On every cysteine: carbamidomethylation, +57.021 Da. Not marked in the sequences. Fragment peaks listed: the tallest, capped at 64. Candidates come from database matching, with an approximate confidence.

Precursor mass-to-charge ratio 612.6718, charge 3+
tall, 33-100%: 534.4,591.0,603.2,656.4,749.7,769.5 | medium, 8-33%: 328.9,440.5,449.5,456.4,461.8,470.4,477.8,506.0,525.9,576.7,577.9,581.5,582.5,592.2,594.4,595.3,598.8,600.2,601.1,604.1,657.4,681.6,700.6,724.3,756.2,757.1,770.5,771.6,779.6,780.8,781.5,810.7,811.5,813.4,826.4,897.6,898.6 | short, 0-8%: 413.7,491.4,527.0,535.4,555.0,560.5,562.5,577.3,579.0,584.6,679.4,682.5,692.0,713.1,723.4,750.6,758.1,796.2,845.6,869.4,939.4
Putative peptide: LNHNAEFLQLPIGLEK, 99%
Monoisotopic mass: 1834.9941 Da
Error: -0.3 ppm
Matched intensity: 46%
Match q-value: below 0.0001
Neutral mass: 1834.994 Da
Order not fixed by the main ion series: L1-F7, P11-G13
Fragment annotation: 328.9 y6++ | 449.5 y8++ | 470.4 b8++ | 506.0 y9++ | 534.4 b9++ | 591.0 b10++ | 656.4 y6 | 657.4 y6 M+1 | 724.3 b13++ | 769.5 y7 | 770.5 y7 M+1 | 780.8 b14++ | 826.4 b7 | 845.6 b15++ | 897.6 y8 | 898.6 y8 M+1 | 939.4 b8

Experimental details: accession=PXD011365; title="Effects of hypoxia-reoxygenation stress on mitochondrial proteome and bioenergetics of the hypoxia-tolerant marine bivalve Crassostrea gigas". The material is from Magallana gigas. Experimental condition: material: gill mitochondria; extract: phosphoprotein-enriched mitochondrial proteins. Digest: trypsin. Low-resolution MS/MS; allow 0.5 m/z on fragment masses.